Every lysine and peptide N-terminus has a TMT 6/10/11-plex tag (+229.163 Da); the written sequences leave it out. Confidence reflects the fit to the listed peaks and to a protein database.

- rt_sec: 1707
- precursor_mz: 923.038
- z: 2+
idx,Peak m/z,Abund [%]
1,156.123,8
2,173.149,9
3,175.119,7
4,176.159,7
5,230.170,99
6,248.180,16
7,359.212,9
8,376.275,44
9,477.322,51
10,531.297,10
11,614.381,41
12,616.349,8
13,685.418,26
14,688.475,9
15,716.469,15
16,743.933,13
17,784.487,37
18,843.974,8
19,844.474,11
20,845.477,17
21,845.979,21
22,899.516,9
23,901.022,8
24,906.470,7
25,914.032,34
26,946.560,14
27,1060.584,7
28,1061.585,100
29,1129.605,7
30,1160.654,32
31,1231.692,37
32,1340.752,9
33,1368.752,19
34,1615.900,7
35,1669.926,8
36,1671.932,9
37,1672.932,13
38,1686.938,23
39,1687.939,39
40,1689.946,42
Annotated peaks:
376.275: y1 +K
477.322: y2 +T
614.381: y3 +H
685.418: y4 +A
784.487: y5 +V
899.516: y6 +D
1129.605: y8 +TE
743.933: y9²⁺ +K
359.212: b1 +E
716.469: b2 +K
946.560: b4 +TE
1061.585: b5 +D
531.297: b5²⁺
1160.654: b6 +V
1231.692: b7 +A
616.349: b7²⁺
1368.752: b8 +H
688.475: a2
1340.752: a8
914.032: precursor-H2O²⁺
230.170: whole tag
Candidate: EKTEDVAHTK
Reliability: confident
Theoretical neutral mass: 1844.0612 Da; Backbone bonds with an ion: 8 of 9; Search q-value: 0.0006; From protein: Isocitrate dehydrogenase (NAD(+)) 3 non-catalytic subunit gamma, isoform A (Idh3g, Q8MT18); Position in protein: 28-37; Taxon: Drosophila melanogaster; Precursor neutral mass: 1844.061 Da; Order not shown by the fragments: T3-E4

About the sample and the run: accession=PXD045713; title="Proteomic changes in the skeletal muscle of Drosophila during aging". This sample is of Drosophila melanogaster origin. Sample conditions: run type: fraction series; strain: w1118; material: thorax (skeletal muscle), male; mixed conditions: age 1 week and 8 weeks; fraction: 7. Protease for the digest: trypsin. Acquired on Orbitrap Fusion with HCD.